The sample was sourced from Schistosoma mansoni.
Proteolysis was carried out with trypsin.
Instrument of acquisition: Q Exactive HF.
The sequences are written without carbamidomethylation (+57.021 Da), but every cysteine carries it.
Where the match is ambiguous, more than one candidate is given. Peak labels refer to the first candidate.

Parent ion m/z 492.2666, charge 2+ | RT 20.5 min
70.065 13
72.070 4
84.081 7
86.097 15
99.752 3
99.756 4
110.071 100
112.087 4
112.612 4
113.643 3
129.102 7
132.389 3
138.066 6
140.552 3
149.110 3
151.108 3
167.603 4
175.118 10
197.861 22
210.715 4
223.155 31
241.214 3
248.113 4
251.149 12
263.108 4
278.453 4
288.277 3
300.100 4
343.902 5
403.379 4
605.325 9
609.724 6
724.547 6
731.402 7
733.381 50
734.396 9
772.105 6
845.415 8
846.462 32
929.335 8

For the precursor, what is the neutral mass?
The m/z less the proton mass (1.00728), all multiplied by 2, is 982.519 Da.

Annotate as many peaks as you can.
175.118 (y1) | 605.325 (y5) | 733.381 (y6) | 846.462 (y7) | 251.149 (b2) | 223.155 (a2) | 86.097 (imm. L/I) | 110.071 (imm. H) | 112.087 (imm. R-NH3)

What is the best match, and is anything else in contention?
HLQESTIR 95%

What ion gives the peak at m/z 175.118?
The annotation at m/z 175.118 is y1, which stands for the last residue (R), charge 1+.

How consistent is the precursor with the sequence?
Referenced to the computed m/z of 492.2671, the error is -1.0 ppm.

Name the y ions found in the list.
y1, y5, y6 and y7.

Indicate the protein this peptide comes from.
Cullin-5 (A0A5K4F1S4), residues 126 to 133.